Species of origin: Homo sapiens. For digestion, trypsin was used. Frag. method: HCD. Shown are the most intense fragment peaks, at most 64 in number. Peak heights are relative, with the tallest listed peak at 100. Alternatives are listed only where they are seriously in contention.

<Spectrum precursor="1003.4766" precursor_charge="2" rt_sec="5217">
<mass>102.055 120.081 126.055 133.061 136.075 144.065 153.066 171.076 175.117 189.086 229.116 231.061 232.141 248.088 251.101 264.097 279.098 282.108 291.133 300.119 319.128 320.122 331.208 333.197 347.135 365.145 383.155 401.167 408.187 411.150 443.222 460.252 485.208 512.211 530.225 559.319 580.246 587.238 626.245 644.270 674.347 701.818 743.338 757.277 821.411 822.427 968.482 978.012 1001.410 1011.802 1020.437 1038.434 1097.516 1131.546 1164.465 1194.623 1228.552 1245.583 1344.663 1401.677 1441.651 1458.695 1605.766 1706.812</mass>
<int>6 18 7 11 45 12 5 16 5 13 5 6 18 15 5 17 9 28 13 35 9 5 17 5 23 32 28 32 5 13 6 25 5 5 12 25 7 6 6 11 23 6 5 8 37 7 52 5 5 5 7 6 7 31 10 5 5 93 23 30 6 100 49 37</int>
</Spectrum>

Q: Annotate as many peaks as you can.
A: 1458.695 is y13, 1245.583 is y10, 968.482 is y8, 1605.766 is y14, 136.075 is imm(Y), 821.411 is y7, 1706.812 is y15, 300.119 is b2, 401.167 is b3, 1131.546 is y9, 1401.677 is y12, 282.108 is b2-H2O, 383.155 is b3-H2O, 460.252 is y4, 559.319 is y5, 1344.663 is y11, 674.347 is y6, 232.141 is y2, 120.081 is imm(F), 331.208 is y3, 144.065 is a1, 530.225 is b4-H2O, 644.270 is b6-H2O, 1020.437 is b9-H2O, 102.055 is imm(E), 1441.651 is y13-NH3, 587.238 is b5-H2O, 443.222 is y4-NH3, 1228.552 is y10-NH3, 175.117 is y1, 229.116 is internal VE, 743.338 is b7-H2O

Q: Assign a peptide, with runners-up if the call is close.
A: (+42.01)-EQTFGGVNYFFDVEVGR
Estimated probability: 0.90

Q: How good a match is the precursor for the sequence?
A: The m/z should be 1003.4682 in theory, so the error is +8.4 ppm.

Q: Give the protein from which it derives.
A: Cystatin-S (CST4, P01036), residues 75 to 91.

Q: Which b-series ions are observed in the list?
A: b2 and b3.

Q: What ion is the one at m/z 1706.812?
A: What appears at m/z 1706.812 is y15, namely the last 15 residues (TFGGVNYFFDVEVGR), charge 1+.